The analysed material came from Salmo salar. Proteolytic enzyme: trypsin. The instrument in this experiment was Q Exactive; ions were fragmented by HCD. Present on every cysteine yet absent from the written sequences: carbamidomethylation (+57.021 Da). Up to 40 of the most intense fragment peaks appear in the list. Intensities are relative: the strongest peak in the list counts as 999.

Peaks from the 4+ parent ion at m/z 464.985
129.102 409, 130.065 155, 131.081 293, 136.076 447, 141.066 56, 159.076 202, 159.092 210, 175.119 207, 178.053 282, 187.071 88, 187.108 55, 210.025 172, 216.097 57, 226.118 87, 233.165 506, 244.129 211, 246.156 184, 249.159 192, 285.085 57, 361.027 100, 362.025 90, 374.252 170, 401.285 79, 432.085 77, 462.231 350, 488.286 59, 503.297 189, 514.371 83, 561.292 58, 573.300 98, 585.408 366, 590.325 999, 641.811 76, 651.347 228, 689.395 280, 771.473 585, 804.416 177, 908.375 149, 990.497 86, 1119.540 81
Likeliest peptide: FLADKYEWDVSEARK, probability 0.99
PTMs: none
Elemental formula: C85H125N21O26
Theoretical neutral mass: 1855.9105 Da
Cleavages seen: 8 of 14
Organism: Salmo salar
Fragment ions: y3 374.25 | y4 503.30 | y5 590.33 | y6 689.40 | y7 804.42 | y8 990.50 | y9 1119.54 | y10++ 641.81 | y1-H2O 129.10 | y5-NH3 573.30 | a2 233.17 | int. AD-CO 159.08 | int. AD 187.07 | int. VS 187.11 | int. DK 244.13 | immonium Y 136.08 | immonium W 159.09